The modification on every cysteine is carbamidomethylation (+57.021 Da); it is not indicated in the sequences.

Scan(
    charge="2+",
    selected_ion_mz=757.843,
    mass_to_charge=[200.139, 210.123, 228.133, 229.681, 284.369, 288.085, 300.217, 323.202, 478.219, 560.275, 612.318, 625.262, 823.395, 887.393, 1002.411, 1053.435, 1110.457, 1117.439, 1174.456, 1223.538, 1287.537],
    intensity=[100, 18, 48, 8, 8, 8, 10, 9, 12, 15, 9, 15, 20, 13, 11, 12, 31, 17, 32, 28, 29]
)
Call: QVLGN(deam)DYVM(ox)SSER
How sure: very strong, 99%
Mods: deamidation on N5 and oxidation on M9
Calculated mass: 1513.6719 Da
Bonds covered: 7 of 12
Protein: Phycobilisome 32.3 kDa linker polypeptide, phycocyanin-associated, rod (cpcC, Q05237)
Neutral mass: 1513.671 Da
Fragment ions: a2 = 200.14 | b2 = 228.13 | y10 = 1174.46 | y10-CH4SO = 1110.46 | y11 = 1287.54 | y11-CH4SO = 1223.54 | b2-H2O = 210.12 | y9 = 1117.44 | y5 = 625.26 | y7 = 887.39 | y4 = 478.22 | y9-CH4SO = 1053.44 | y8 = 1002.41 | b3-H2O = 323.20

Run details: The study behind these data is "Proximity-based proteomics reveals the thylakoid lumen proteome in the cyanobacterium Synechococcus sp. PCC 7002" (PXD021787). Species listed for the study: Synechococcus sp. and Picosynechococcus sp. PCC 7002. APEX2 proximity labelling was used to map the thylakoid lumen proteome of the cyanobacterium Synechococcus sp. PCC 7002. Biotinylated proteins from cells expressing lumen-targeted PsbU-APEX2 were compared with those from cells expressing cytoplasmic GFP-APEX2 (two independent samples each) by label-free proteomics. Enzymatic digestion was performed using trypsin. Instrument for these spectra: Q Exactive HF-X. Fragments with a clear isotope pattern were recalculated as singly charged ions.